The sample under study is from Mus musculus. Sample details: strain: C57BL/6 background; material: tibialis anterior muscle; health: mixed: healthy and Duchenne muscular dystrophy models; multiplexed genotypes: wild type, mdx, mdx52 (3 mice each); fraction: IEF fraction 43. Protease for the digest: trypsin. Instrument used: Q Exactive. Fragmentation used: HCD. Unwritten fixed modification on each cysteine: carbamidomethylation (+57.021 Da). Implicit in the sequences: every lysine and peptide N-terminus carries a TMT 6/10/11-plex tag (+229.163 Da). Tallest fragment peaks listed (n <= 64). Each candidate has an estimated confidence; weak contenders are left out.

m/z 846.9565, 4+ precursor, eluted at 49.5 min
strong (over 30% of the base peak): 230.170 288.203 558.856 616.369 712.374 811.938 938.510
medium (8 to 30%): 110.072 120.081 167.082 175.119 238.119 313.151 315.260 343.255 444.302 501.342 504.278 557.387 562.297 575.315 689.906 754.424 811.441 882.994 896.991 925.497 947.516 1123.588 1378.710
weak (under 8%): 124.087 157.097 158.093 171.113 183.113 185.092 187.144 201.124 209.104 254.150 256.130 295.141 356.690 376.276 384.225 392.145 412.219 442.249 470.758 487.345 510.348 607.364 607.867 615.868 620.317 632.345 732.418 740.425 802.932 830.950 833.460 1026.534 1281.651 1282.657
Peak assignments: 110.072 -> imm. H, 120.081 -> imm. F, 157.097 -> int. PS-CO, 158.093 -> y1-NH3, 167.082 -> int. PS-H2O, 171.113 -> int. AV, 175.119 -> y1, 183.113 -> int. IS-H2O, 185.092 -> int. PS, 201.124 -> int. IS, 209.104 -> int. HA, 230.170 -> intact tag, 238.119 -> int. PSA-H2O, 256.130 -> int. PSA, 288.203 -> y2, 295.141 -> int. PTN-H2O, 313.151 -> int. PTN, 315.260 -> a1, 343.255 -> b1, 356.690 -> y6++, 392.145 -> int. DFE, 412.219 -> int. PTNV, 444.302 -> b2, 501.342 -> b5++, 504.278 -> y4, 557.387 -> b3, 558.856 -> b6++, 562.297 -> y10++, 575.315 -> y5, 607.364 -> b7-H2O++, 607.867 -> b7-H2O++ isotope, 616.369 -> b7++, 620.317 -> int. PTNVHA, 689.906 -> b8++, 712.374 -> y6, 754.424 -> b9++, 802.932 -> b10-H2O++, 811.441 -> y7, 811.938 -> b10++, 896.991 -> b12++, 938.510 -> b13-H2O++, 947.516 -> b13++, 1026.534 -> y9, 1123.588 -> y10, 1281.651 -> y12, 1282.657 -> y12 isotope, 1378.710 -> y13
Possible peptides:
#1 ITISKN(deam)DFEDAVTIPSAPTNVHASEIR	99%
Modified residues: deamidation on N6; Calculated mass: 3383.7978 Da; Explained intensity: 89%; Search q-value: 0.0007; Protein: Myomesin-3 (Myom3, A2ABU4); Precursor neutral mass: 3383.797 Da; Residues the ladder does not order: S4-K5, A11-V12, S16-A17, T19-N20, S24-E25